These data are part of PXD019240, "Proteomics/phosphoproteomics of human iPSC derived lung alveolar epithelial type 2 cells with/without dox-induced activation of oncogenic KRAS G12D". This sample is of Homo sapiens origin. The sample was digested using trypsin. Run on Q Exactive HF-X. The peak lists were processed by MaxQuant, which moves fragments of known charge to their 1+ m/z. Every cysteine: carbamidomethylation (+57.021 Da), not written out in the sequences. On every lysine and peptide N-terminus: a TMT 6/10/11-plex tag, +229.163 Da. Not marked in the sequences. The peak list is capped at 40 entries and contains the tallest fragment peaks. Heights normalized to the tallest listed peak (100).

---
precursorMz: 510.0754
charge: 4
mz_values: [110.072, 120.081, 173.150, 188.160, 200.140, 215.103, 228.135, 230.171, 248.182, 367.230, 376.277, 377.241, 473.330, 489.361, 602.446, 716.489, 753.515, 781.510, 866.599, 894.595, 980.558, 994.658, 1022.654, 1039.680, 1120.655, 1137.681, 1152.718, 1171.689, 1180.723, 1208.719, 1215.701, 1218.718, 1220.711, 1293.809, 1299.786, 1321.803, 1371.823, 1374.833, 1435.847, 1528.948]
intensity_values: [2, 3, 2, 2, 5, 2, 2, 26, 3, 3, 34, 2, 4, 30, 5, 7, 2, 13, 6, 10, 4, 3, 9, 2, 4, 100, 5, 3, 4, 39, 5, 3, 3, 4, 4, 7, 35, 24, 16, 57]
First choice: HGKLQDAINILK
Assignment confidence: 0.99
Modifications: only the fixed ones | Matched intensity: 67% | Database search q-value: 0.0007 | Protein: Leucine-rich PPR motif-containing protein, mitochondrial (LRPPRC, P42704) | Residues: 761-772 | Organism: Homo sapiens | Measured neutral mass: 2036.272 Da
What each peak is: {"y1": 376.277, "y2": 489.361, "y3": 602.446, "y4": 716.489, "b1": 367.230, "b3": 781.510, "b4": 894.595, "b5": 1022.654, "b6": 1137.681, "b7": 1208.719, "b8": 1321.803, "b9": 1435.847, "b6-NH3": 1120.655, "a3": 753.515, "a4": 866.599, "a5": 994.658, "a7": 1180.723, "a8": 1293.809, "internal-IN-CO": 200.140, "internal-IN": 228.135, "immonium H": 110.072, "tag ion": 230.171}